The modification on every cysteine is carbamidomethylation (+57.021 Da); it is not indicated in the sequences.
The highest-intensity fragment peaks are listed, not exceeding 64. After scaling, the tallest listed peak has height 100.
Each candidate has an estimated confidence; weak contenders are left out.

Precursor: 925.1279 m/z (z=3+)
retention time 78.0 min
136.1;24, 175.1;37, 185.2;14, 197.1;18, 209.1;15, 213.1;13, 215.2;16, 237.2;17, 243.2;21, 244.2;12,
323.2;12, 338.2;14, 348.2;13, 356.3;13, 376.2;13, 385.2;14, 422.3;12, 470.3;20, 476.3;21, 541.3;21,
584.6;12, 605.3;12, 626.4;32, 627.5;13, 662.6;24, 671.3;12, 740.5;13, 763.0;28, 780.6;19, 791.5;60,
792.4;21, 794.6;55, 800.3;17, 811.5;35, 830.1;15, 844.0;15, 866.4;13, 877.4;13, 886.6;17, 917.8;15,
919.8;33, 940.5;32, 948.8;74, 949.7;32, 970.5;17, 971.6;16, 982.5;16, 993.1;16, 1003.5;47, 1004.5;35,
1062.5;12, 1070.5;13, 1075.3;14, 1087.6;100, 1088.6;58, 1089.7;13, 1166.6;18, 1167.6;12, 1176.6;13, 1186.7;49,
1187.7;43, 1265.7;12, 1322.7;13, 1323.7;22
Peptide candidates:
* GRFDESVPDYVGQHVFEANPQIIR, probability 99%
Formula: C124H185N35O38
Calculated mass: 2772.3620 Da
Precursor mass error: -0.0 ppm
Intensity explained: 55%
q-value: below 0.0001
Taxon: Mycolicibacterium smegmatis
Neutral mass: 2772.362 Da
Order taken from the database: G1-D4, S6-V7, P8-D9, P20-I23
Interpreted peaks: immonium Y at 136.1, y1 at 175.1, b4 at 476.3, b5 at 605.3, y5 at 626.4, y5 13C at 627.5, y11²⁺ at 662.6, y6 at 740.5, b7 at 791.5, b7 13C at 792.4, b14²⁺ at 794.6, y7 at 811.5, b15²⁺ at 844.0, b16²⁺ at 917.8, y8 at 940.5, b9 at 1003.5, b9 13C at 1004.5, y9 at 1087.6, y9 13C at 1088.6, b10 at 1166.6, b10 13C at 1167.6, y10 at 1186.7, y10 13C at 1187.7, b11 at 1265.7, b12 at 1322.7, y11 at 1323.7

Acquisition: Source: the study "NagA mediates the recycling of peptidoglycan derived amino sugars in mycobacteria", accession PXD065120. organism=Mycolicibacterium smegmatis. Sample conditions: material: whole cells; medium: Middlebrook 7H9; time: mid-exponential phase (OD600 0.8); genotype: wild type. Enzyme used for proteolysis: trypsin. Mass spectrometer: Orbitrap Fusion. Fragment m/z values are accurate only to about 0.5.